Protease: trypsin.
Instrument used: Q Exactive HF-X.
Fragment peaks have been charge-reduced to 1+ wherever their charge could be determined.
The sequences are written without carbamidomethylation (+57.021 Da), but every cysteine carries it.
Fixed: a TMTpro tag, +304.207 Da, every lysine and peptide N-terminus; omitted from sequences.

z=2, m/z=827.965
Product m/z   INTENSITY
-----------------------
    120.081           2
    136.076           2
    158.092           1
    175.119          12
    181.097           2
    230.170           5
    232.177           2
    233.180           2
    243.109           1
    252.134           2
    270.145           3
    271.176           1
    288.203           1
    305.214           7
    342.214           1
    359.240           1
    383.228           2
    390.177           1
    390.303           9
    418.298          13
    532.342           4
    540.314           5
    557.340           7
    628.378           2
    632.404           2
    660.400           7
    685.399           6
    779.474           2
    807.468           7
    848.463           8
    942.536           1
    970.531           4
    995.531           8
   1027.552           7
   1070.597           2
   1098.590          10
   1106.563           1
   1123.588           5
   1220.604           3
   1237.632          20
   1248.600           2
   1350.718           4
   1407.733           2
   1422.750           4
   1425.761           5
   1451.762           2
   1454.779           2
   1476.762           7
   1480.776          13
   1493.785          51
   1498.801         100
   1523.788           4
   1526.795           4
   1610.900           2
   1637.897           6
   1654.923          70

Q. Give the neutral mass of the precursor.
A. 1653.915 Da; that is (m/z − 1.00728) times 2.

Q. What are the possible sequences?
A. INQFYGAPTAIR, 99%

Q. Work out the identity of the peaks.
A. immonium F (120.081), immonium Y (136.076), y1-NH3 (158.092), y1 (175.119), int APT-H2O (252.134), int APT (270.145), y2-NH3 (271.176), y2 (288.203), cleaved tag (305.214), y3-NH3 (342.214), y3 (359.240), int PTAI (383.228), int NQF (390.177), a1 (390.303), b1 (418.298), b2 (532.342), y5-NH3 (540.314), y5 (557.340), y6 (628.378), a3 (632.404), b3 (660.400), y7 (685.399), a4 (779.474), b4 (807.468), y8 (848.463), a5 (942.536), b5 (970.531), y9 (995.531), b6 (1027.552), a7 (1070.597), b7 (1098.590), y10-NH3 (1106.563), y10 (1123.588), y11-NH3 (1220.604), y11 (1237.632), prec (1654.923)

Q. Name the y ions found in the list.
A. y1, y2, y3, y5, y6, y7, y8, y9, y10 and y11.